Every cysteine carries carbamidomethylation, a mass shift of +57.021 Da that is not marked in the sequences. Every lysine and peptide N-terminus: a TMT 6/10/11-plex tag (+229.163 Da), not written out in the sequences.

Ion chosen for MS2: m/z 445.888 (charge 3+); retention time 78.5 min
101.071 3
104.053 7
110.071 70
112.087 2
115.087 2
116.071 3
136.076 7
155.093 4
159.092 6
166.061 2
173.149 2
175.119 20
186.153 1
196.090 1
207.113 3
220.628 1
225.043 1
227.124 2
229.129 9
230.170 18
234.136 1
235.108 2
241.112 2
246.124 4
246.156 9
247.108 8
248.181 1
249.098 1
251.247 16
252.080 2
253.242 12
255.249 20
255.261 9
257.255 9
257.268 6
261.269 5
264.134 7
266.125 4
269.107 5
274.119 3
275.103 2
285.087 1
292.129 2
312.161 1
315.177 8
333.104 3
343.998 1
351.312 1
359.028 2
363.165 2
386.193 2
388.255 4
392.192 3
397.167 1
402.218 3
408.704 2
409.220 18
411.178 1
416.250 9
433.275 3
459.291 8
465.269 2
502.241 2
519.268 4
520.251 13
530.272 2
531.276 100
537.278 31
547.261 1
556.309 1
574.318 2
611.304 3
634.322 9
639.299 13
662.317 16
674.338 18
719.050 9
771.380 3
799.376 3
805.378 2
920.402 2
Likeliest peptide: WDMHQYAR
Estimated probability: 99%
Molecular formula: C57[13C]4H87N16[15N]O15S
Theoretical neutral mass: 1334.6393 Da
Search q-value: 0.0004
Peaks accounted for:
  531.276 b2
  110.071 imm(H)
  537.278 y4
  175.119 y1
  409.220 y3
  230.170 whole tag
  674.338 y5
  662.317 b3
  520.251 y4-NH3
  416.250 b1
  634.322 a3
  229.129 y2-NH3
  246.156 y2
  264.134 int QY-CO
  104.053 imm(M)
  136.076 imm(Y)
  159.092 imm(W)
  269.107 int MH
  388.255 a1
  519.268 y4-H2O
  266.125 int HQ
  101.071 imm(Q)
  207.113 int YA-CO
  392.192 y3-NH3
  799.376 b4
  771.380 a4
  235.108 int YA
  292.129 int QY
  805.378 y6
  112.087 imm(R-NH3)
  920.402 y7
  241.112 int MH-CO
  363.165 int QYA
  397.167 int MHQ

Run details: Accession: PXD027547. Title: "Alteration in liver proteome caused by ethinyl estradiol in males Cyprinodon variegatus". The sample comes from Cyprinodon variegatus. Sample conditions: run type: fraction series; material: liver; sex: male; TMT mix: 5 ethinyl estradiol 100 ng/L pools and 5 solvent control (DMSO) pools; time: 7 days exposure. Protein digestion was performed with trypsin. The peptides were measured on LTQ Orbitrap Elite.